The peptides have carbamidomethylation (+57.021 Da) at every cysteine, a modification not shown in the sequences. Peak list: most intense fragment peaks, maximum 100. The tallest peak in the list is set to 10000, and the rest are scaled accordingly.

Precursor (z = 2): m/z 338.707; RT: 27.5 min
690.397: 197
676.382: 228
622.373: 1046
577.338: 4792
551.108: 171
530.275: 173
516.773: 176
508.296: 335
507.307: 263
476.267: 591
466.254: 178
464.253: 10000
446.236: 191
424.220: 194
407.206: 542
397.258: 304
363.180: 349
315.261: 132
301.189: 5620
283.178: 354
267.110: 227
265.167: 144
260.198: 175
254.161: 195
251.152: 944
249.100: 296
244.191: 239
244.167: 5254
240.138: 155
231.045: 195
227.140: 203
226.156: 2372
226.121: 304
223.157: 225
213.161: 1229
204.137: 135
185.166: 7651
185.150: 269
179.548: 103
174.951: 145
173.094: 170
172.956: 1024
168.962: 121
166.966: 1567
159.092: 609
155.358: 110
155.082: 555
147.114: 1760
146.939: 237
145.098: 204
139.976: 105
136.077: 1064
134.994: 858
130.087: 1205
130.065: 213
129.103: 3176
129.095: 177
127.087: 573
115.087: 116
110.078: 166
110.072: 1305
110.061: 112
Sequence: VLYGPK (near certain)
Formula: C33H53N7O8
Theoretical neutral mass: 675.3956 Da
Explained intensity: 74%
Cleavages seen: 5 of 5
Measured neutral mass: 675.399 Da
Peaks accounted for: 147.11 (y1), 244.17 (y2), 301.19 (y3), 464.25 (y4), 577.34 (y5), 213.16 (b2), 129.10 (y1-H2O), 130.09 (y1-NH3), 226.16 (y2-H2O), 227.14 (y2-NH3), 283.18 (y3-H2O), 185.17 (a2), 127.09 (internal GP-CO), 155.08 (internal GP), 136.08 (Y immonium)

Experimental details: Sample origin: Homo sapiens. The protease here was trypsin. Fragmentation: HCD.